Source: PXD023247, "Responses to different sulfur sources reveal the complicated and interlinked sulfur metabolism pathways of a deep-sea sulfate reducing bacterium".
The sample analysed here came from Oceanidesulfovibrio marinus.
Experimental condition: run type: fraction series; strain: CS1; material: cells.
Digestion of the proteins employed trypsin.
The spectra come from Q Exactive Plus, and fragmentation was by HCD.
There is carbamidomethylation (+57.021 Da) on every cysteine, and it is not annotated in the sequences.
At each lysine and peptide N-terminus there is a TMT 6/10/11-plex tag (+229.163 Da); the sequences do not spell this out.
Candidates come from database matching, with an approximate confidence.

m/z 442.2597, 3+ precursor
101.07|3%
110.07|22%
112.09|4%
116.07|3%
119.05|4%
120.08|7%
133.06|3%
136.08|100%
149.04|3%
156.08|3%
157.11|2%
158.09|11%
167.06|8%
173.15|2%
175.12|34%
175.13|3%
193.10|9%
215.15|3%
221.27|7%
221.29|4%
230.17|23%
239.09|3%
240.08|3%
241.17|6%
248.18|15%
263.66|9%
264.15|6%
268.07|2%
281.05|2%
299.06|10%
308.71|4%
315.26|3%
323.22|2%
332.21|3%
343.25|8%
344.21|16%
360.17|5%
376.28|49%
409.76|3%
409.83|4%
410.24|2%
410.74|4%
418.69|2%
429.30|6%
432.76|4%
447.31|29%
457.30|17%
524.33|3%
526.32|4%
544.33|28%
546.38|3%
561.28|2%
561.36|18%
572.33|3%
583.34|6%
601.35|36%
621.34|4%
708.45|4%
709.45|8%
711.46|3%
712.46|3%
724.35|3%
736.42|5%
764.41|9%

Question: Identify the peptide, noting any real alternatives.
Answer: NISGYNAK (0.99)

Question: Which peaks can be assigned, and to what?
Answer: 136.08 = immonium Y; 376.28 = y1; 601.35 = b4; 447.31 = y2; 544.33 = b3; 230.17 = tag ion; 561.36 = y3; 457.30 = b2; 344.21 = b1; 764.41 = b5; 429.30 = a2; 583.34 = b4-18; 736.42 = a5; 526.32 = b3-18

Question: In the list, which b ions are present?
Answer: b1, b2, b3, b4 and b5.

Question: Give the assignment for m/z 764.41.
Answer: For m/z 764.41, the assignment is b5: the first 5 residues (NISGY), charge 1+.

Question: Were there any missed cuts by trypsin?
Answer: Zero missed sites.

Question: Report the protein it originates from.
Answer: DNA translocase FtsK (E8L03_03770, A0ABX6NES4), residues 643 to 650 (not unique: other genes encoding it, 1).